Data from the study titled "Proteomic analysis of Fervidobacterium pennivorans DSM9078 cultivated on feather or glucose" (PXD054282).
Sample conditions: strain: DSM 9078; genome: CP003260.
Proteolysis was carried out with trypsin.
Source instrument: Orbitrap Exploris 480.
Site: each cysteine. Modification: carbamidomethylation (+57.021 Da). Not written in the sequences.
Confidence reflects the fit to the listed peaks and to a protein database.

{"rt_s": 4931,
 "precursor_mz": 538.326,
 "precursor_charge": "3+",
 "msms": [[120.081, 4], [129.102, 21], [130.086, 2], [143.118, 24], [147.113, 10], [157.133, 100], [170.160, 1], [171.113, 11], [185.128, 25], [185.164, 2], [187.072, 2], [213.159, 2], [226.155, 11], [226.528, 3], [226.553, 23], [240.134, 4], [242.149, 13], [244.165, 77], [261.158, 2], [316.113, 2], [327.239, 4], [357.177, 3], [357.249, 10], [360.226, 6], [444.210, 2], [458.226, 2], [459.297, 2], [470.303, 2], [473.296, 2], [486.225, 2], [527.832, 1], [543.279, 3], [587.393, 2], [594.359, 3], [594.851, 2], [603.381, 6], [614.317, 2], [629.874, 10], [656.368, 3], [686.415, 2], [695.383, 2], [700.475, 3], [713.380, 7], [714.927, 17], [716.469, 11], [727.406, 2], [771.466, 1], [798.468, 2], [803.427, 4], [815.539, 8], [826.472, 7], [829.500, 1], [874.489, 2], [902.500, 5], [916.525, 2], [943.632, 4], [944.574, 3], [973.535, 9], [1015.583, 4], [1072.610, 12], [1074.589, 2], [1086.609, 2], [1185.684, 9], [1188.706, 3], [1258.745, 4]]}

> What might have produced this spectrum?
ALGIADEKVLFVLPK
ID confidence: high

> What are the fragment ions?
157.133 a2
244.165 y2
185.128 b2
143.118 internal-LG-CO
129.102 y1-H2O
714.927 y13^2
242.149 b3
716.469 y6
226.155 y2-H2O
171.113 internal-LG
147.113 y1
357.249 y3
629.874 y11^2
815.539 y7
360.226 internal-VLF
603.381 y5
1258.745 y11
943.632 y8
120.081 Imm-F
357.177 internal-GIAD
594.359 y10^2
686.415 y12^2
130.086 y1-NH3
261.158 internal-LF
187.072 internal-AD
316.113 internal-ADE
185.164 internal-VL-CO
444.210 internal-ADEK
459.297 internal-VLFV
213.159 internal-VL
527.832 y9-H2O^2
771.466 y14^2

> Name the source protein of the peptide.
Large ribosomal subunit protein uL4 (rplD, H9UD96), residues 145 to 159.